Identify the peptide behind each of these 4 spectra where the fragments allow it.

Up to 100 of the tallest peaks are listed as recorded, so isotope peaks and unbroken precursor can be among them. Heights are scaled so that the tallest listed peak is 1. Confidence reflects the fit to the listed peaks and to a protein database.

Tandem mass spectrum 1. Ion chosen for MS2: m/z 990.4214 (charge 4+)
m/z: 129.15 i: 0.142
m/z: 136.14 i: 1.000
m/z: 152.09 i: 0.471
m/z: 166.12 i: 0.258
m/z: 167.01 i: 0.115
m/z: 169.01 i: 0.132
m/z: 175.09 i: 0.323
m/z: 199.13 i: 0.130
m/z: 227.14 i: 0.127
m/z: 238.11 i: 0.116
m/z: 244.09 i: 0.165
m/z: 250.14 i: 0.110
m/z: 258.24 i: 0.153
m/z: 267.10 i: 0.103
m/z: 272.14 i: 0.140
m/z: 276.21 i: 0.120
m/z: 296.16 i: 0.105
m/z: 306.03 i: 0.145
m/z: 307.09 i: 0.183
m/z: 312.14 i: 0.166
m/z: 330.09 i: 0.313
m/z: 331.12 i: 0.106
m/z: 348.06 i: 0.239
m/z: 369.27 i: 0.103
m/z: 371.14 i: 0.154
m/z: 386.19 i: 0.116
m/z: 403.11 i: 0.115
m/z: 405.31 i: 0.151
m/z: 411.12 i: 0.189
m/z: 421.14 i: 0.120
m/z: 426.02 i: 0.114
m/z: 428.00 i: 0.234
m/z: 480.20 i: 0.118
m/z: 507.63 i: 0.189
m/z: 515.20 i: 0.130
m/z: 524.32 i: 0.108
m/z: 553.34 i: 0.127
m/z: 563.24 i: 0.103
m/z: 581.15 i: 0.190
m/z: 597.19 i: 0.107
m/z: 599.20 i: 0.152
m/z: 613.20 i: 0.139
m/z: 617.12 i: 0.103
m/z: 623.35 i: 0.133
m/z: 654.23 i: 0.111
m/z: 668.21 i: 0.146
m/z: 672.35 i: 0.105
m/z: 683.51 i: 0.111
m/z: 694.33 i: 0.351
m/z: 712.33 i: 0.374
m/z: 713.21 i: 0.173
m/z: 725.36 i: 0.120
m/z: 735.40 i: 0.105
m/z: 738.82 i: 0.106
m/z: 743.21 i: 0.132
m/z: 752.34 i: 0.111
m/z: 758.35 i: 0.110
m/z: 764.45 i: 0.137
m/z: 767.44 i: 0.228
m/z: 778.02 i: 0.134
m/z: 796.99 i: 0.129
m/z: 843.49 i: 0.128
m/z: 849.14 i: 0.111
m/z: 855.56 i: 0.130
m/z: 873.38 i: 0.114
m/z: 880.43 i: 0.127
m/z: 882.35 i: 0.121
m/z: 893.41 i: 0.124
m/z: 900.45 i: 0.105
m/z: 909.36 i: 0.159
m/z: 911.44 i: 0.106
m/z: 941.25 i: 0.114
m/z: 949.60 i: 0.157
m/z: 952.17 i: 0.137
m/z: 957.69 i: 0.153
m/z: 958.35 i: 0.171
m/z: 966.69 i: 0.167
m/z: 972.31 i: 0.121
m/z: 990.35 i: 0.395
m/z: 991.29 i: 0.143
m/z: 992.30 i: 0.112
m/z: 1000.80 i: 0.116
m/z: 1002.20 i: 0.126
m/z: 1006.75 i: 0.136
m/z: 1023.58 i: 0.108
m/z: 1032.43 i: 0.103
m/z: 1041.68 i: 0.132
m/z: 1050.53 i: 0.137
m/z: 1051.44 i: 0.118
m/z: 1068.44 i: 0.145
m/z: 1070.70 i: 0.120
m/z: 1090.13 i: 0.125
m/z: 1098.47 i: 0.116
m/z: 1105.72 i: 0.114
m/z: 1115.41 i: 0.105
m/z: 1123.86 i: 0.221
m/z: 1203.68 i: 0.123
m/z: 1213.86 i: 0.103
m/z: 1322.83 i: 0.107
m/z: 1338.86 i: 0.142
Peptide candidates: unknown

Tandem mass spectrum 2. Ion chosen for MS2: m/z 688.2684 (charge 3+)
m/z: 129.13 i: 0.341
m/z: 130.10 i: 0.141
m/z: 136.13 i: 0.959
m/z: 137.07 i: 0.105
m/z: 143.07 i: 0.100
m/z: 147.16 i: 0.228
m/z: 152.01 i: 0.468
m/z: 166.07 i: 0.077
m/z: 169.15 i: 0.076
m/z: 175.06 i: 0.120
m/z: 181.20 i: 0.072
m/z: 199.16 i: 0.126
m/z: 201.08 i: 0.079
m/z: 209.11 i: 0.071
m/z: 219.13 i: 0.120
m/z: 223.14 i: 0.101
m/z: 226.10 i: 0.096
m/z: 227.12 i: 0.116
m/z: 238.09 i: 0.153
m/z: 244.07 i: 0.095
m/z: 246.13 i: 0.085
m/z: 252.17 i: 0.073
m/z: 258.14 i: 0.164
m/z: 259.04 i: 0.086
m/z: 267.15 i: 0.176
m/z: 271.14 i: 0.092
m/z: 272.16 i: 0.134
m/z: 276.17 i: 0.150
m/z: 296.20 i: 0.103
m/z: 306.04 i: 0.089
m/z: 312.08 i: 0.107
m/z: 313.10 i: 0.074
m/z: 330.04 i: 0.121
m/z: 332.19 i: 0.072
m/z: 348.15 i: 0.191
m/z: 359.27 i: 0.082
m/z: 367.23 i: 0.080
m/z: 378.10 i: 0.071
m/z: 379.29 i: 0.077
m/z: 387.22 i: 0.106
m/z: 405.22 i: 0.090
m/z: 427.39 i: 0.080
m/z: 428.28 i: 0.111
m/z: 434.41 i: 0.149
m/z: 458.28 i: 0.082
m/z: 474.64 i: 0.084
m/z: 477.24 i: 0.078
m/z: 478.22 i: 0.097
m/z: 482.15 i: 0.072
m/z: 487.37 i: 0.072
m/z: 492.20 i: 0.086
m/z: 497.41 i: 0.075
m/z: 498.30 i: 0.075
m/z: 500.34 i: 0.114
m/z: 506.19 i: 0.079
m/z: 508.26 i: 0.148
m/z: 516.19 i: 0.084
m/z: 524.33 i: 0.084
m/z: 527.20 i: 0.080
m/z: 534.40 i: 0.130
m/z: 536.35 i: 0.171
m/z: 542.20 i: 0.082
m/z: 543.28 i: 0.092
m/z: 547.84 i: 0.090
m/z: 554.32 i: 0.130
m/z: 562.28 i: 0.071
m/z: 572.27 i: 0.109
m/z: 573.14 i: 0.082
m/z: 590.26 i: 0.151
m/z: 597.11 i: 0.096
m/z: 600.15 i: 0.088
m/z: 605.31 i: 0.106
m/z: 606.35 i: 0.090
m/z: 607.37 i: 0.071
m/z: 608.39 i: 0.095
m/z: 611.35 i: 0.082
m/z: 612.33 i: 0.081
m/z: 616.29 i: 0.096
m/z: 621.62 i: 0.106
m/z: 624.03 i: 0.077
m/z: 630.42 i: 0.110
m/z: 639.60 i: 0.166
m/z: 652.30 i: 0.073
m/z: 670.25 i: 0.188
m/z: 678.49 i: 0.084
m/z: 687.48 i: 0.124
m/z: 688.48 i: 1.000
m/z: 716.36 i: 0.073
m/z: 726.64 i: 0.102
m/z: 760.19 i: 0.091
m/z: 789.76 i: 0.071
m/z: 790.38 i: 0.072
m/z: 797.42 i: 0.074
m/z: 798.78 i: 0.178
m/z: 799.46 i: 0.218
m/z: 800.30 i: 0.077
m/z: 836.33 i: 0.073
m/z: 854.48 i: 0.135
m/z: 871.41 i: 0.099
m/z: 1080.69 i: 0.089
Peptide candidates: {"AAQPPTETAES(ph)S(ph)QAEEEK": 0.50, "AAQPPTET(ph)AES(ph)SQAEEEK": 0.20, "AAQPPTET(ph)AESS(ph)QAEEEK": 0.10, "AAQPPT(ph)ETAES(ph)SQAEEEK": 0.05}
Positional isomers that this scan does not fully resolve.
Assignments, taking the likeliest candidate: 129.13 = y(1)-H2O; 136.13 = b(3)++; 143.07 = b(2); 147.16 = y(1); 271.14 = b(3); 276.17 = y(2); 387.22 = y(3)-H2O; 405.22 = y(3); 434.41 = b(9)++; 534.40 = y(4) or y(8)++; 605.31 = y(5)

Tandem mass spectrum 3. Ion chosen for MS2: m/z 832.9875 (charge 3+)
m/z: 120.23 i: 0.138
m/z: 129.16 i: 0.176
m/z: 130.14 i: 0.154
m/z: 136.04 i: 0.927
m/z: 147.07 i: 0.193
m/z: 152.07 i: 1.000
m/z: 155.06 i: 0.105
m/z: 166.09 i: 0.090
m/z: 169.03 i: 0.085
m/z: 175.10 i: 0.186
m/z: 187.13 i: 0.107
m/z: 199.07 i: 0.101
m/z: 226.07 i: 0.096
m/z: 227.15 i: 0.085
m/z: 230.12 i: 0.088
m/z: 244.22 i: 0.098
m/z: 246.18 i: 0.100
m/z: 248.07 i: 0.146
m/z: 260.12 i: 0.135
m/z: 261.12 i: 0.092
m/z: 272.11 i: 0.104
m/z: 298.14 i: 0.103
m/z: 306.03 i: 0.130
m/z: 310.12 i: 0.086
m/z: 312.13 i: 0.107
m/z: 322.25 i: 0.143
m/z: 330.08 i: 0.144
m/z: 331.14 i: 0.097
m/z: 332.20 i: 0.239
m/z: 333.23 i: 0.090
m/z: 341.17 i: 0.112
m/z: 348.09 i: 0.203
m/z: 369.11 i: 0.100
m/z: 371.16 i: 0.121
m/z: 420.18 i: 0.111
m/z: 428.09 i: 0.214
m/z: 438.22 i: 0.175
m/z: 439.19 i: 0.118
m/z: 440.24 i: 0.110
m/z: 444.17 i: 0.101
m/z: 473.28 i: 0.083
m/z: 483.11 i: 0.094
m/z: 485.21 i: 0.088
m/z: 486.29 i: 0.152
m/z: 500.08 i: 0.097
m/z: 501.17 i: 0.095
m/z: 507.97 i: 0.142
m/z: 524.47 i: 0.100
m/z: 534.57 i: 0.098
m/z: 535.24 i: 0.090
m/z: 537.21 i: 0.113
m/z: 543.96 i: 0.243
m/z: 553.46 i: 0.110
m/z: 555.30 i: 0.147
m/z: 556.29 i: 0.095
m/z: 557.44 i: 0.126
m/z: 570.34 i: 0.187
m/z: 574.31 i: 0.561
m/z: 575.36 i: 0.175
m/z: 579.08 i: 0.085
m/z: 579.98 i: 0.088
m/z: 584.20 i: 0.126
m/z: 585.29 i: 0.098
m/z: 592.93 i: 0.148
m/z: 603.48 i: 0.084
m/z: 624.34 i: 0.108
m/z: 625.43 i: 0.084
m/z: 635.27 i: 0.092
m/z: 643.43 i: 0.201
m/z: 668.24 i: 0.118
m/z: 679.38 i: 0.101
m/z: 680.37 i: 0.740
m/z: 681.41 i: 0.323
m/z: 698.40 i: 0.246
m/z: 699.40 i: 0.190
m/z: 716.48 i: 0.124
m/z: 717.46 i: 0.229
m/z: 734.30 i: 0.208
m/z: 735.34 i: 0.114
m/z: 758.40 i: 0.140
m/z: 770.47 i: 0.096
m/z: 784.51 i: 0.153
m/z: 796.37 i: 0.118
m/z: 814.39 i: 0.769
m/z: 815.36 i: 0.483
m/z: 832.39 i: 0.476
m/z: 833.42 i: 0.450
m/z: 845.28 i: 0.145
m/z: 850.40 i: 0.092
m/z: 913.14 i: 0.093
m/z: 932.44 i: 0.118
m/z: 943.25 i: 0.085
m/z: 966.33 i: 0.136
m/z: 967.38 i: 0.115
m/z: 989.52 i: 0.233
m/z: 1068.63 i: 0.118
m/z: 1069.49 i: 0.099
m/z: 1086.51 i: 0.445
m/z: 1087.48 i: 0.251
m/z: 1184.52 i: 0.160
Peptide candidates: {"EPSS(ph)PGTDDVFTPGSSDS(ph)PSSQR": 0.60, "EPS(ph)SPGTDDVFTPGSSDS(ph)PSSQR": 0.20, "EPSSPGT(ph)DDVFTPGSSDS(ph)PSSQR": 0.05}
Positional isomers that this scan does not fully resolve.
Assignments, taking the likeliest candidate: 120.23 = imm(F); 152.07 = y(2)++; 175.10 = y(1); 199.07 = a(2); 537.21 = b(6)-H3PO4; 574.31 = y(5); 575.36 = y(5) iso1; 592.93 = y(11)++; 635.27 = b(6); 643.43 = y(12)++ or y(6)-H3PO4; 734.30 = b(14)++; 758.40 = y(7)-H3PO4; 943.25 = y(8); 966.33 = b(9); 989.52 = y(10)-H3PO4; 1184.52 = y(11) or y(22)++

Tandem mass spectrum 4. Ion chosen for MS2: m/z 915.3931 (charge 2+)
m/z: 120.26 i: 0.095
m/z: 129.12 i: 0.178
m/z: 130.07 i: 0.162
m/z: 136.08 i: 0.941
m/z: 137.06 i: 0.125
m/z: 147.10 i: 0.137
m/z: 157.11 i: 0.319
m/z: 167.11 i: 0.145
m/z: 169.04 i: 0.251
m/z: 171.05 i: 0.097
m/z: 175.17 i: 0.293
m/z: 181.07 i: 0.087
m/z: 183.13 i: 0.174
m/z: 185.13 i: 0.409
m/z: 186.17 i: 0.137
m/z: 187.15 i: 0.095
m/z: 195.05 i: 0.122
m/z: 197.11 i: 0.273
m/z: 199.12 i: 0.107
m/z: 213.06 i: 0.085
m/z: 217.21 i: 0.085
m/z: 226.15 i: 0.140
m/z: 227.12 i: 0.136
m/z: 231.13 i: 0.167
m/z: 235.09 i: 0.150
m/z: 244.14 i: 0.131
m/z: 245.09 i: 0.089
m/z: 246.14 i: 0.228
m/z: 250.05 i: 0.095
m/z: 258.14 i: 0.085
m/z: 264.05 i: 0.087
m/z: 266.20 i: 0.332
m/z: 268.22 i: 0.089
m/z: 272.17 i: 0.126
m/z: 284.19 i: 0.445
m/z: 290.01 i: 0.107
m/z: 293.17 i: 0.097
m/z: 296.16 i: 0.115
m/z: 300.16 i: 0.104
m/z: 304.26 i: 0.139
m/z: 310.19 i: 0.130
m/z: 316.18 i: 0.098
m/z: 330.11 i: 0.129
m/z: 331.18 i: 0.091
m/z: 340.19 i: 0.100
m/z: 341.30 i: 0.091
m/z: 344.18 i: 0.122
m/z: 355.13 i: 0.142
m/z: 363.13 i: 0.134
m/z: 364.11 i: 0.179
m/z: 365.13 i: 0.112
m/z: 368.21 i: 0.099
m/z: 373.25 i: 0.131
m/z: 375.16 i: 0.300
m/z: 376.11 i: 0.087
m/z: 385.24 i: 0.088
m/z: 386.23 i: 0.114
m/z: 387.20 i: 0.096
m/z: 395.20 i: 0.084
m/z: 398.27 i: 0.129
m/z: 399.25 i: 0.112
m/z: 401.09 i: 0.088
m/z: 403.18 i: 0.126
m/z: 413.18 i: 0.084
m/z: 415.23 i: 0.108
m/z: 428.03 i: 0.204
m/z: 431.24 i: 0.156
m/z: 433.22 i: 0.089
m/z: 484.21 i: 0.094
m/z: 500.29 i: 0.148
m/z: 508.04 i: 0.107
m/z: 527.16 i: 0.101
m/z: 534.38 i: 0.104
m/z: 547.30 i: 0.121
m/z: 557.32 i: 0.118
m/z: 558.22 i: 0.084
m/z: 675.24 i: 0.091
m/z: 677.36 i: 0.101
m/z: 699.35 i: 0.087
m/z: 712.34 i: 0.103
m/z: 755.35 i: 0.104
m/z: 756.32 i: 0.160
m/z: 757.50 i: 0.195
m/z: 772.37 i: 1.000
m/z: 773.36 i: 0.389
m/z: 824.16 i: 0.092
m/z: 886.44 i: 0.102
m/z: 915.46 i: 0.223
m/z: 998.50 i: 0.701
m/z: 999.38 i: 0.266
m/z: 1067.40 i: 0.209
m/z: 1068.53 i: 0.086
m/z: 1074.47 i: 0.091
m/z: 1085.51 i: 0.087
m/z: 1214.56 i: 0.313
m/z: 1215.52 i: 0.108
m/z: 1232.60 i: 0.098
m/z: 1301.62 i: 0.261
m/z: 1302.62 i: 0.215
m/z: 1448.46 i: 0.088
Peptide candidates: {"SPVFSFS(ph)PEPGAGDEAR": 0.50, "SPVFS(ph)FSPEPGAGDEAR": 0.45}
Positional isomers that this scan does not fully resolve.
Assignments, taking the likeliest candidate: 157.11 = a(2); 167.11 = b(2)-H2O; 175.17 = y(1); 185.13 = b(2); 246.14 = y(2); 266.20 = b(3)-H2O; 284.19 = b(3); 375.16 = y(3); 376.11 = y(3) iso1; 403.18 = a(4); 413.18 = b(4)-H2O; 431.24 = b(4); 500.29 = b(5)-H2O; 547.30 = y(5); 675.24 = y(7); 755.35 = y(8)-NH3; 772.37 = y(8); 773.36 = y(8) iso1; 998.50 = y(10); 999.38 = y(10) iso1; 1214.56 = y(12)-H3PO4; 1215.52 = y(12)-H3PO4 iso1; 1301.62 = y(13)-H3PO4; 1302.62 = y(13)-H3PO4 iso1

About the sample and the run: The sample was sourced from Mus musculus. The peptides were measured on Orbitrap Fusion Lumos. Expect fragment mass errors of up to 0.5 m/z.